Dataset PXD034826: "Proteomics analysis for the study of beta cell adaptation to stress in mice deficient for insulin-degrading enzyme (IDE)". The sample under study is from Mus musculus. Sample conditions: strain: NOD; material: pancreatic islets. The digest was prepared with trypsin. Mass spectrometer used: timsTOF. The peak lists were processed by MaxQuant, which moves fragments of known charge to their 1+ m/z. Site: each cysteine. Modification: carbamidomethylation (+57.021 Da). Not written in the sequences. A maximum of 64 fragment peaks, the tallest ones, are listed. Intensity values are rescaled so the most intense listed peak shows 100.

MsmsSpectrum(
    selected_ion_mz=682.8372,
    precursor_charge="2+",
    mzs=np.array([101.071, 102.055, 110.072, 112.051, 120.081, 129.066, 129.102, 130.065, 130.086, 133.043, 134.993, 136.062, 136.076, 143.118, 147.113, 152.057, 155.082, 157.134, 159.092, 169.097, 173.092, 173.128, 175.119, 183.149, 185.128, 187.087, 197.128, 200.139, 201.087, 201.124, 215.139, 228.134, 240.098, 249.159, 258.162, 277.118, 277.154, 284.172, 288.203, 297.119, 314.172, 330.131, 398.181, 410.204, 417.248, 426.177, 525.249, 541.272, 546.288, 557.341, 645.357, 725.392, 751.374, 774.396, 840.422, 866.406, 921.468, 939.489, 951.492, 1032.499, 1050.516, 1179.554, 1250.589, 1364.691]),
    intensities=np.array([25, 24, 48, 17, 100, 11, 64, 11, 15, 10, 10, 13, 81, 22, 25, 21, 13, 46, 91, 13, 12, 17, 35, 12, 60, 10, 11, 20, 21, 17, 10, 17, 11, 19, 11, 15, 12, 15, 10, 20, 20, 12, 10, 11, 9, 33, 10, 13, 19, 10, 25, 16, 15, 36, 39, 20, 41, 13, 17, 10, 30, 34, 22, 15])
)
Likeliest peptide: IAEEFEVELER via the M+1 peak (very likely)
Matched intensity: 35%
Bond coverage: 9 of 10
Order not fixed by the main ion series: L9-E10
Fragment ions: {"y1": 175.119, "y3": 417.248, "y4": 546.288, "y5": 645.357, "y6": 774.396, "y7": 921.468, "y8": 1050.516, "y9": 1179.554, "y10": 1250.589, "b2": 185.128, "b3": 314.172, "y8-H2O": 1032.499, "a2": 157.134, "internal-AEE": 330.131, "E immonium": 102.055, "F immonium": 120.081}
Probable second peptide in the scan: [Gln->pyro-Glu]-QQWVDAIEQHK (2+, m/z 682.83): y1 147.113, b2 240.098, y2 284.172, b3 426.177, b4 525.249, y4 541.272, y6 725.392, y7 840.422, y8 939.489